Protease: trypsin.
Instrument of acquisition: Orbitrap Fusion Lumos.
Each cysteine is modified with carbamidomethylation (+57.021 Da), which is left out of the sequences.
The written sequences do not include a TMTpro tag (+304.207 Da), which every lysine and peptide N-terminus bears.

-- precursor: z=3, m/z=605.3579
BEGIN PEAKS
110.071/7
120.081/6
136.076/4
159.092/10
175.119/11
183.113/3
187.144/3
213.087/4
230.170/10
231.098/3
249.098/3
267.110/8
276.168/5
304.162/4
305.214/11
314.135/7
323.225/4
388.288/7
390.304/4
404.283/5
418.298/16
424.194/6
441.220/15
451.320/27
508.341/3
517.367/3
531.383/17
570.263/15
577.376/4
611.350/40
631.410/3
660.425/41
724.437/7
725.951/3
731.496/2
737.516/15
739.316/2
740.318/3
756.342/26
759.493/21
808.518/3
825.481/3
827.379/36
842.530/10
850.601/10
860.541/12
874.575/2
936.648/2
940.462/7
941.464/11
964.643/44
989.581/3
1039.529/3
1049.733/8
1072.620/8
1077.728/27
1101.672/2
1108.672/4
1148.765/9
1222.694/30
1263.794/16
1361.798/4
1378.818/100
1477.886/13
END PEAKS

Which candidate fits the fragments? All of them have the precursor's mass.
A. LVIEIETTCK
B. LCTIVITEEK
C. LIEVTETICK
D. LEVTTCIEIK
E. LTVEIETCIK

Option: C; peptide: LIEVTETICK. Matching the b and y ions to the spectrum gives 5 for A, 2 for B, 10 for C, 2 for D and 6 for E.

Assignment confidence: almost certain, 99%
Fragment ions:
- tag ion, 305.214
- a1, 390.304
- b1, 418.298
- y1, 451.320
- b2, 531.383
- y2, 611.350
- b3, 660.425
- y3, 724.437
- a4, 731.496
- b4, 759.493
- y4, 825.481
- b5-H2O, 842.530
- b5, 860.541
- b6, 989.581
- b7-H2O, 1072.620